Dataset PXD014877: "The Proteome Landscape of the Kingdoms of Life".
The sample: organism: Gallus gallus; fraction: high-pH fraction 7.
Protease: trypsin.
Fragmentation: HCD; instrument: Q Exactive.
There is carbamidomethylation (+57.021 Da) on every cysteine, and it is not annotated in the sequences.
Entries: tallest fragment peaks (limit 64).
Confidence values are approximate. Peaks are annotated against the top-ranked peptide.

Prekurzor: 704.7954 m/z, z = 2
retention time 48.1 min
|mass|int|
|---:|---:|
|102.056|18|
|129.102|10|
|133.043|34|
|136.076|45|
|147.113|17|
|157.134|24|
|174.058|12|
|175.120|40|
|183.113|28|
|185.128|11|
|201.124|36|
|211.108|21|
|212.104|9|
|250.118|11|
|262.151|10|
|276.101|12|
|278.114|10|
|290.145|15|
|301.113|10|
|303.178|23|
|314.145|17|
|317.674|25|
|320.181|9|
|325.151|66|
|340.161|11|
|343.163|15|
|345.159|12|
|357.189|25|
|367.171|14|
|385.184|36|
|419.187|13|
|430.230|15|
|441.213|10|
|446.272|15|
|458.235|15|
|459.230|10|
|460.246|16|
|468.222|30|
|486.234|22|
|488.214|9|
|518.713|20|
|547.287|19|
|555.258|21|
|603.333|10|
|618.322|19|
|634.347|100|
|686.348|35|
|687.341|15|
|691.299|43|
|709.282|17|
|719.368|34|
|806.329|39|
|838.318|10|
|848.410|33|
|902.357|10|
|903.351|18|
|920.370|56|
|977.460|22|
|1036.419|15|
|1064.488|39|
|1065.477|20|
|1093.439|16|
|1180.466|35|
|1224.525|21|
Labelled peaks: {"175.120": "y1 +R", "303.178": "y2 +Q", "709.282": "y5 +MCD", "838.318": "y6 +E", "1036.419": "y8 +PT", "518.713": "y8(2+)", "1093.439": "y9 +G", "1180.466": "y10 +S", "211.108": "b2-H2O", "102.056": "a1", "201.124": "a2", "133.043": "imm. C(cam)"}
Peptide call: EVSGPTEMCDQR
Certainty: 0.99
Mods: only the fixed ones; Elemental formula: C54H89N17O23S2; Monoisotopic mass: 1407.5759 Da; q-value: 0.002; Protein: Utrophin (UTRN, A0A8V0XEV5); Position in protein: 3023-3034; Organism: Gallus gallus; Measured neutral mass: 1407.576 Da; Stretches of unproven order: E1-V2, P5-T6, M8-D10